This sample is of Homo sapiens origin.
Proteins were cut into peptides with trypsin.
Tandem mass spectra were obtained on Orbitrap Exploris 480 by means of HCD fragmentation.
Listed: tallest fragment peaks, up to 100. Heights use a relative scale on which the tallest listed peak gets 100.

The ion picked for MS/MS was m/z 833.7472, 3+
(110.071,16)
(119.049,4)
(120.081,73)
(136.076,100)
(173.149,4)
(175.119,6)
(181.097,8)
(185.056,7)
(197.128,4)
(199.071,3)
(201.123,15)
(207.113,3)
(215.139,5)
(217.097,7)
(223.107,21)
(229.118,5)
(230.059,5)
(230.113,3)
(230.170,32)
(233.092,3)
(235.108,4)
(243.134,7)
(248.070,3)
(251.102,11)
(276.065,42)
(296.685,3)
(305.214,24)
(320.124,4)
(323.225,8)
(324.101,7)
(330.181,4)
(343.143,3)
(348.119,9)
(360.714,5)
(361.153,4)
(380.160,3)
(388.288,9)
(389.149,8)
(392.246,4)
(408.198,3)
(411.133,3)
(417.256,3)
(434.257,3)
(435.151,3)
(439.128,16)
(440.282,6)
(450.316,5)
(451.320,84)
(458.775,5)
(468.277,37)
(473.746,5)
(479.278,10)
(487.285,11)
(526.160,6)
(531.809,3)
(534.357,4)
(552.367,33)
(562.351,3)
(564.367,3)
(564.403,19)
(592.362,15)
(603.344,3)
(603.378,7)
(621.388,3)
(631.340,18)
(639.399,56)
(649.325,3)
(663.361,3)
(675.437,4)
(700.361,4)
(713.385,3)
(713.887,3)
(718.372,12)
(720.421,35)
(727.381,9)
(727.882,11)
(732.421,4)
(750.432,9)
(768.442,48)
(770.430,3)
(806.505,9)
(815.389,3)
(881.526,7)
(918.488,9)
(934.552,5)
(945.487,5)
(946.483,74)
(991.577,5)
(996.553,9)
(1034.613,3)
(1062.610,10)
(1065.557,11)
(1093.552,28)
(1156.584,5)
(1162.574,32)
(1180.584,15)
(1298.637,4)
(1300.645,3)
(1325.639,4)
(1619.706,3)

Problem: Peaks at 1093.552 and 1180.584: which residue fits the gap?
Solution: Gap of 87.032 observed, consistent with residue mass 87.032 for serine (S).

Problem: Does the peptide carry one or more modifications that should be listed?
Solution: Yes, this peptide carries a TMTpro tag on the N-terminus, carbamidomethylation on C9 and a TMTpro tag on K15.

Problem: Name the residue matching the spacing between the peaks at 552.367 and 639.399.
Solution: Delta = 87.032; match: serine (S) (residue mass 87.032).

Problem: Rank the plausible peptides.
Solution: (tmtpro)-YYSDLFSYC(cam)DIESTK(tmtpro) 99%

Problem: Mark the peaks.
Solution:
  451.32 y1
  552.37 y2
  639.40 y3
  768.44 y4
  881.53 y5
  996.55 y6
  1156.58 y7
  468.28 b1
  631.34 b2
  718.37 b3
  946.48 b5
  1093.55 b6
  1180.58 b7
  534.36 y2-H2O
  621.39 y3-H2O
  750.43 y4-H2O
  700.36 b3-H2O
  815.39 b4-H2O
  1162.57 b7-H2O
  1325.64 b8-H2O
  440.28 a1
  603.34 a2
  918.49 a5
  1065.56 a6
  201.12 internal-DL-CO
  207.11 internal-FS-CO
  215.14 internal-IE-CO
  217.10 internal-FS-H2O
  223.11 internal-YS-CO
  229.12 internal-DL
  233.09 internal-YS-H2O
  235.11 internal-FS
  243.13 internal-IE
  248.07 internal-C(cam)D-CO
  251.10 internal-YS
  276.07 internal-C(cam)D
  324.10 internal-YC(cam)
  389.15 internal-C(cam)DI
  411.13 internal-SYC(cam)
  439.13 internal-YC(cam)D
  526.16 internal-SYC(cam)D
  120.08 Imm-F
  136.08 Imm-Y
  305.21 whole tag

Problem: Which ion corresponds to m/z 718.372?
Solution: Assignment for m/z 718.372: b3, i.e. the first 3 residues (YYS), charge 1+.

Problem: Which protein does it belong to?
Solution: RalBP1-associated Eps domain-containing protein 1 (REPS1, Q96D71), residues 13 to 27.

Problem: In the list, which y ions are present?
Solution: y1, y2, y3, y4, y5, y6 and y7.